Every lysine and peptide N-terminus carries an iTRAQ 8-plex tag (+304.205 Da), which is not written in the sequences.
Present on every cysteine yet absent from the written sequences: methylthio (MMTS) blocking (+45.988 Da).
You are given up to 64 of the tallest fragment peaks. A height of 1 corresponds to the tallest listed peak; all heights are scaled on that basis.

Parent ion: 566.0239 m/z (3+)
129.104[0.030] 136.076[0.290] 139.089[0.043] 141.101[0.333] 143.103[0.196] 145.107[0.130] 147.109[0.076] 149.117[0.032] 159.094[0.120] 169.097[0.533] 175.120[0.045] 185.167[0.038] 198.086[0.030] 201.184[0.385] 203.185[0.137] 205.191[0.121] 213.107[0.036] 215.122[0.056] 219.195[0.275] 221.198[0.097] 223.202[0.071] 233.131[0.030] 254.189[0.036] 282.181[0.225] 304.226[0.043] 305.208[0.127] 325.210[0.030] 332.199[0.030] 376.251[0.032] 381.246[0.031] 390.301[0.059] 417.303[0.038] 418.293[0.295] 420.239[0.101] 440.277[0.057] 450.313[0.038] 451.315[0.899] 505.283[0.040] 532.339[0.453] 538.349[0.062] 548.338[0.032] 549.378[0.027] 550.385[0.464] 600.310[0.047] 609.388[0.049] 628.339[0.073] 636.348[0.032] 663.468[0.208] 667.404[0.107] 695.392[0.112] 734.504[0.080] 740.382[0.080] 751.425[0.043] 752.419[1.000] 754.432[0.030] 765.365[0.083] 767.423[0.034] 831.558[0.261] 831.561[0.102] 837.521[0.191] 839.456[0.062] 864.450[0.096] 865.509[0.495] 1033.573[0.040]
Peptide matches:
  LNYGIPAIVK - 99%
PTMs: only the fixed ones | Chemical formula: C66[13C]14H134N18[15N]2O19 | Error: -2.7 ppm | Explained intensity: 60% | Backbone bonds with an ion: 9 of 9 | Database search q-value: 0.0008 | Measured neutral mass: 1695.050 Da
Marked peaks: [(451.315, "y1"), (550.385, "y2"), (663.468, "y3"), (734.504, "y4"), (831.561, "y5"), (418.293, "b1"), (532.339, "b2"), (695.392, "b3"), (752.419, "b4"), (865.509, "b5"), (390.301, "a1"), (667.404, "a3"), (141.101, "int PA-CO"), (169.097, "int PA"), (282.181, "int IPA"), (381.246, "int PAIV"), (136.076, "immonium Y")]

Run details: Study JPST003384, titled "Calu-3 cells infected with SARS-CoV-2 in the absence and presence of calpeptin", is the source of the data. The sample was prepared from Homo sapiens. Sample conditions: strain: Calu-3; material: cells. Proteins were cut into peptides with trypsin. Recorded on TripleTOF 5600.